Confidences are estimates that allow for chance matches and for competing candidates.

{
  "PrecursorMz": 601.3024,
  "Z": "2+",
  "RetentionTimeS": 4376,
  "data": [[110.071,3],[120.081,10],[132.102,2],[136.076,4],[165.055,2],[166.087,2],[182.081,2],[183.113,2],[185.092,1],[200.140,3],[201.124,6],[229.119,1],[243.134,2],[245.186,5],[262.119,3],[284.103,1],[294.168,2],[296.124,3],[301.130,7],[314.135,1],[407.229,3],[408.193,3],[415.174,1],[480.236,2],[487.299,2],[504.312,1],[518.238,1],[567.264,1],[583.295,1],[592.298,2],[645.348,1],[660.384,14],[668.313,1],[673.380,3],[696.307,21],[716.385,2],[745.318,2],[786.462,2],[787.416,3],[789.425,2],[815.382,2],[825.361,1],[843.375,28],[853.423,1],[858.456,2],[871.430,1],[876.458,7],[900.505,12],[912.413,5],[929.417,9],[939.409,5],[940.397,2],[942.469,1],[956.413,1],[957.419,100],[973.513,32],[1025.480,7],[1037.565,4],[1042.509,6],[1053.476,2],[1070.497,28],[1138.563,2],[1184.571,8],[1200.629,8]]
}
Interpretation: RHGESEFNLL
Estimated confidence: high
Modified residues: none
Chemical formula: C52H80N16O17
Calculated monoisotopic mass: 1200.5887 Da
Error: +1.3 ppm
Intensity explained: 58%
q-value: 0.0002
Measured neutral mass: 1200.590 Da
Stretches of unproven order: R1-H2, G3-E4
Peak labels: 110.071 [immonium H], 120.081 [immonium F], 132.102 [y1], 245.186 [y2], 262.119 [internal-FN], 294.168 [b2], 480.236 [b4], 567.264 [b5], 592.298 [prec-H2O++], 668.313 [a6], 696.307 [b6], 815.382 [a7], 825.361 [b7-H2O], 843.375 [b7], 929.417 [a8], 939.409 [b8-H2O], 940.397 [b8-NH3], 957.419 [b8], 1042.509 [a9], 1053.476 [b9-NH3], 1070.497 [b9]
Further peaks fit a co-eluting peptide: YHNLWAQRL, charge 2, m/z 600.82; its peaks: 301.130 [b2], 415.174 [b3], 487.299 [y4], 673.380 [y5], 786.462 [y6], 900.505 [y7], 1037.565 [y8]

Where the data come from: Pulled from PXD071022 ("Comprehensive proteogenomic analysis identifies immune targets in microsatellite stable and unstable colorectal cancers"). The sample derives from Homo sapiens. Experimental condition: material: primary tumor tissue (colon); clinical group: colorectal adenocarcinoma; extract: HLA class I peptides (W6/32 immunoprecipitation). A protease was not used on the sample before the peptides were measured. Which instrument? Orbitrap Ascend.